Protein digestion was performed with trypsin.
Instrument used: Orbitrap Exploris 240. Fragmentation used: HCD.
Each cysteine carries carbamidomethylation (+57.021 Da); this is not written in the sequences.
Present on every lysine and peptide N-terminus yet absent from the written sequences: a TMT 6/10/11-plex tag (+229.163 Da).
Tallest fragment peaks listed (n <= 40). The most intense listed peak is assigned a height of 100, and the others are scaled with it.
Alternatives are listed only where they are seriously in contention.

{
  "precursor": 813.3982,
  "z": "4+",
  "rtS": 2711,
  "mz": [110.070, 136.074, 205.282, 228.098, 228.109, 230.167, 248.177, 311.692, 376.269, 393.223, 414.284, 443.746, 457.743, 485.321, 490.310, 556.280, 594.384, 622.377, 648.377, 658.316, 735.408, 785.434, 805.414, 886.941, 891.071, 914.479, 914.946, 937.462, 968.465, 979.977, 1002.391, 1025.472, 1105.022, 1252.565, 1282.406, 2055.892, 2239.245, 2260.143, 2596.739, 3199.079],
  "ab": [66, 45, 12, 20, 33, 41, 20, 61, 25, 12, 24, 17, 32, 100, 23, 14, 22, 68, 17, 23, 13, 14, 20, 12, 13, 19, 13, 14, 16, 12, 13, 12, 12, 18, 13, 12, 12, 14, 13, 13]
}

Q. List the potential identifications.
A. AIAHYEQSADYYKGEESN(+0.98)SSANK
Assignment confidence: fairly confident, 95%

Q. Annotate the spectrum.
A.
110.070,H immonium
136.074,Y immonium
230.167,cleaved tag
311.692,b4(2+)
376.269,y1
393.223,b5(2+)
414.284,b2
457.743,b6(2+)
485.321,b3
490.310,y2
556.280,b8-H2O(2+)
594.384,a4
622.377,b4
648.377,y4
658.316,b10(2+)
735.408,y5
785.434,b5
805.414,y11(2+)
886.941,y12(2+)
914.479,b6
937.462,y7
968.465,y13(2+)
1105.022,y16(2+)
1252.565,y10

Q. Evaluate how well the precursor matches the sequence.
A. Referenced to the computed m/z of 813.4081, the error is -12.2 ppm.

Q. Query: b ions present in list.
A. b2, b3, b4, b5, b6 and b10.

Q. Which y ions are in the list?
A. y1, y2, y4, y5, y7, y10, y11, y12, y13 and y16.

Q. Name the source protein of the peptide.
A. Alpha-soluble NSF attachment protein (Napa, Q9DB05), residues 141 to 163 (not unique: other genes encoding it, 1).